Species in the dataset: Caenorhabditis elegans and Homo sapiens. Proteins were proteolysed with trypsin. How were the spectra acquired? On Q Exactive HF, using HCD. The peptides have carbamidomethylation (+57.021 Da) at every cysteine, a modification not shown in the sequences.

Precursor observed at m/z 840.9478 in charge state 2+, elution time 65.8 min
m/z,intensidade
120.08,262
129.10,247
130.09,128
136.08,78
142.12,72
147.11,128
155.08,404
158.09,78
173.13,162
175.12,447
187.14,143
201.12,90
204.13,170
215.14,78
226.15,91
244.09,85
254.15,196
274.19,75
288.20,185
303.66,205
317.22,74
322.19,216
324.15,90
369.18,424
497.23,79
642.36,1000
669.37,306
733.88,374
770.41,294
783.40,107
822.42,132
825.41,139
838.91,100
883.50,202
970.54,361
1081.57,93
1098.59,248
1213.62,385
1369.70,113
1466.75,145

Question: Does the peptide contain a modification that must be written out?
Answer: None.

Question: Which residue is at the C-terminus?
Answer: Residue: arginine (R).

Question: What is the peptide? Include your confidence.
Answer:
* LTPGVDQSLQPQELR: 0.99

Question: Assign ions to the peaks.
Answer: 175.12 (y1), 288.20 (y2), 642.36 (y5), 770.41 (y6), 883.50 (y7), 970.54 (y8), 1098.59 (y9), 1213.62 (y10), 1369.70 (y12), 1466.75 (y13), 733.88 (y13^2), 215.14 (b2), 158.09 (y1-17), 1081.57 (y9-17), 187.14 (a2), 155.08 (PG internal), 173.13 (SL-28 internal), 201.12 (SL internal), 244.09 (DQ internal), 254.15 (PGV internal), 369.18 (PGVD internal), 497.23 (PGVDQ internal)

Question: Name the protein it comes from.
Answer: Solute carrier family 25 member 43 (SLC25A43, Q8WUT9, Homo sapiens), residues 309 to 323.